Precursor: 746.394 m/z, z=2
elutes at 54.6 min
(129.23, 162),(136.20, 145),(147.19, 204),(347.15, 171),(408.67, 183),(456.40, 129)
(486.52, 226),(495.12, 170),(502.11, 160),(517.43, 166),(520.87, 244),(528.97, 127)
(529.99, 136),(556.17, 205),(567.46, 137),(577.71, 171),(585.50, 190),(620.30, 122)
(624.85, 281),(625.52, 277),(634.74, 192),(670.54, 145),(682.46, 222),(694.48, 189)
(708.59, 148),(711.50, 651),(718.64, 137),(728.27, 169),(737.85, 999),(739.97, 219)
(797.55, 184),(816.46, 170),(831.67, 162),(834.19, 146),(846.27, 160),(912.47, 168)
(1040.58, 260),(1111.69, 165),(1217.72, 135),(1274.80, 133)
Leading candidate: QDDRIALVEAYAK, probability 98%
Modified residues: none | Formula: C65H106N18O22 | Calculated mass: 1490.7729 Da | Backbone bonds with an ion: 7 of 12 | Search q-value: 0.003 | Order not fixed by the main ion series: Q1-D2, R4-V8
What each peak is: 129.23: y1-H2O, 136.20: Y immonium, 147.19: y1, 456.40: b8++, 520.87: b9++, 567.46: y10++, 624.85: y11++, 682.46: b6-NH3 or y12++, 737.85: parent-H2O++, 1040.58: b9, 1111.69: b10, 1274.80: b11

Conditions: Source organism: Methylorubrum extorquens PA1. Sample conditions: strain: PA1; material: bacterial cells; setting: in planta (Arabidopsis thaliana phyllosphere). Proteolytic enzyme: trypsin. Tandem mass spectra were obtained on Orbitrap Fusion by means of HCD fragmentation. Fragment m/z values are accurate only to about 0.5.